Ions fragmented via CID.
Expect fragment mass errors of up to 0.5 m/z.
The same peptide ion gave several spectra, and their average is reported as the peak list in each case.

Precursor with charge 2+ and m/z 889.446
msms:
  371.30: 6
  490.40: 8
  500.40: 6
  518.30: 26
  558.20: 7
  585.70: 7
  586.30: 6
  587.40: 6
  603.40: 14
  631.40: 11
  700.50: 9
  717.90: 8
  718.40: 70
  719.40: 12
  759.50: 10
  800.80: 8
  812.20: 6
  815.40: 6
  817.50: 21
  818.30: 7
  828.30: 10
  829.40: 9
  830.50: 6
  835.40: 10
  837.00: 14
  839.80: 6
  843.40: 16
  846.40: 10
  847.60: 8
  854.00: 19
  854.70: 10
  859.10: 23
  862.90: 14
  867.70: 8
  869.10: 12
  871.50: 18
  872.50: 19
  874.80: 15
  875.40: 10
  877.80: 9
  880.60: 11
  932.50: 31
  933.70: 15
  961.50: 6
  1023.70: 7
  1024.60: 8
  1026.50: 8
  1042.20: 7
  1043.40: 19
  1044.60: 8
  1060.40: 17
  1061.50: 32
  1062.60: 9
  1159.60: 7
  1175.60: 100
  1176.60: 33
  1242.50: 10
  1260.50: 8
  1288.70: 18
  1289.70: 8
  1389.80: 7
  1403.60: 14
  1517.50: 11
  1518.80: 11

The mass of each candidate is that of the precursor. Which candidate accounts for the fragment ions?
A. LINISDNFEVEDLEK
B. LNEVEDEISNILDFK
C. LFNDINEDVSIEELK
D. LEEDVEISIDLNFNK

C, sequence LFNDINEDVSIEELK. Ion types: b and y; matched: 2 for A, 3 for B, 19 for C and 3 for D.

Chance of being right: 0.99
Assignments: y3-H2O = 371.30 | y4-H2O = 500.40 | y4 = 518.30 | b5-NH3 = 586.30 | b5 = 603.40 | y5 = 631.40 | y6-H2O or b6-NH3 = 700.50 | y6 = 718.40 | y6 isotope = 719.40 | y13++ = 759.50 | y7 = 817.50 | b7 = 846.40 | prec-H2O++ = 880.60 | y8 = 932.50 | b8 = 961.50 | b9 = 1060.40 | y9 = 1061.50 | y9 isotope = 1062.60 | y10 = 1175.60 | y10 isotope = 1176.60 | b11 = 1260.50 | y11 = 1288.70 | y11 isotope = 1289.70 | b12 = 1389.80 | y12 = 1403.60 | b13 = 1518.80